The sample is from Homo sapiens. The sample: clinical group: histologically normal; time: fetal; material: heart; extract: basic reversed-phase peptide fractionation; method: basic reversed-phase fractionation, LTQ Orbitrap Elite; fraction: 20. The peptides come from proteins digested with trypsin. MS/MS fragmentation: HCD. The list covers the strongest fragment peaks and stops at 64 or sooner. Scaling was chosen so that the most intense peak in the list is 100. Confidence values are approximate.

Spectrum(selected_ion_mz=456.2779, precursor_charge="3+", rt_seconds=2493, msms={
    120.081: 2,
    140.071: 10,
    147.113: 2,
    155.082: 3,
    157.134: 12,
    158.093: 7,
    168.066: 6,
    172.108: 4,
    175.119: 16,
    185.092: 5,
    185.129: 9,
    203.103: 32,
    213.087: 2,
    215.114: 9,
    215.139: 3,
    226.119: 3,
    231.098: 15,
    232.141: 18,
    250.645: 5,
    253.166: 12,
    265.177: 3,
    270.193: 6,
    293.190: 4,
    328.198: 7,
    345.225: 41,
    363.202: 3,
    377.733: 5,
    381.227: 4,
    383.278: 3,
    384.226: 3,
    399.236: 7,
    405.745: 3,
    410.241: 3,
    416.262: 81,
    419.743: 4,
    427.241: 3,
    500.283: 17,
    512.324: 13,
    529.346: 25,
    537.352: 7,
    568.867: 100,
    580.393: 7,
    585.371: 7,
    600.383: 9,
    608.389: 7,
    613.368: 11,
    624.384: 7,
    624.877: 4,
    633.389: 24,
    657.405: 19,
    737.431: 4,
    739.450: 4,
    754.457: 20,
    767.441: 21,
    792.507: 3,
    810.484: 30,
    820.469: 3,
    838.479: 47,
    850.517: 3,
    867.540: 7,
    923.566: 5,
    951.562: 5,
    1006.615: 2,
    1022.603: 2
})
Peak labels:
175.119  y1 +R
232.141  y2 +G
345.225  y3 +L
416.262  y4 +A
529.346  y5 +L
265.177  y5^2+
600.383  y6 +A
657.405  y7 +G
754.457  y8 +P
377.733  y8^2+
867.540  y9 +L
512.324  y10^2+ +R
568.867  y11^2+ +I
633.389  y12^2+ +E
231.098  b2 +TE
500.283  b4 +IR
250.645  b4^2+
613.368  b5 +L
767.441  b7 +PG
384.226  b7^2+
838.479  b8 +A
419.743  b8^2+
951.562  b9 +L
1022.603  b10 +A
158.093  y1-NH3
215.114  y2-NH3
328.198  y3-NH3
399.236  y4-NH3
737.431  y8-NH3
850.517  y9-NH3
1006.615  y10-NH3
624.384  y12-H2O^2+
624.877  y12-NH3^2+
213.087  b2-H2O
820.469  b8-H2O
203.103  a2
585.371  a5
739.450  a7
810.484  a8
923.566  a9
155.082  PG internal
157.134  AL-CO internal
185.129  AL internal
226.119  PGA internal
270.193  IR internal
383.278  IRL internal
410.241  PGALA internal
Plausible peptides:
  TEIRLPGALALGR, 99%
Modified residues: none
Elemental formula: C60H107N19O17
Precursor error: +1.9 ppm
Explained intensity: 89%
Bonds covered: 12 of 12
Taxon: Homo sapiens
Neutral mass: 1365.812 Da